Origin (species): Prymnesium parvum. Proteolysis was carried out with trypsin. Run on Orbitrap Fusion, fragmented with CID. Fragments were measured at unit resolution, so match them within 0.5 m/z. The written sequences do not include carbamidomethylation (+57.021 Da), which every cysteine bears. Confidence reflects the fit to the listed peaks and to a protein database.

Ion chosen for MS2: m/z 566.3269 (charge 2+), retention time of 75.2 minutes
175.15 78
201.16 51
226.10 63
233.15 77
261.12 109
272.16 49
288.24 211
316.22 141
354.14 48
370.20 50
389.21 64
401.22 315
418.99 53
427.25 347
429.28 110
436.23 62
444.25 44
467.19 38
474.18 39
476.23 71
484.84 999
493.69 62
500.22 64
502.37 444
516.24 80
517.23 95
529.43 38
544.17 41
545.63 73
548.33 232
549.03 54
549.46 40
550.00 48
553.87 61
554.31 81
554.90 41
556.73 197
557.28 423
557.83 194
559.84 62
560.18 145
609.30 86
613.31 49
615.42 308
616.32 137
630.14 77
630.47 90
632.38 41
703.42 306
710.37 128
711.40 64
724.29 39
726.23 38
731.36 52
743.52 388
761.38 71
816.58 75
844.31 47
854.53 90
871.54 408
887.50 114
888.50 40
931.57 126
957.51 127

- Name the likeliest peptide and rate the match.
  YPQQITLLR
Conf.: 0.99

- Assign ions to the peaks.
  175.15,y1
233.15,a2
261.12,b2
288.24,y2
389.21,b3
401.22,y3
436.23,y7^2
484.84,y8^2
500.22,b4-NH3
502.37,y4
517.23,b4
557.28,parent-H2O^2
613.31,b5-NH3
615.42,y5
616.32,y5 M+1
630.47,b5
731.36,b6
743.52,y6
854.53,y7-NH3
871.54,y7
957.51,b8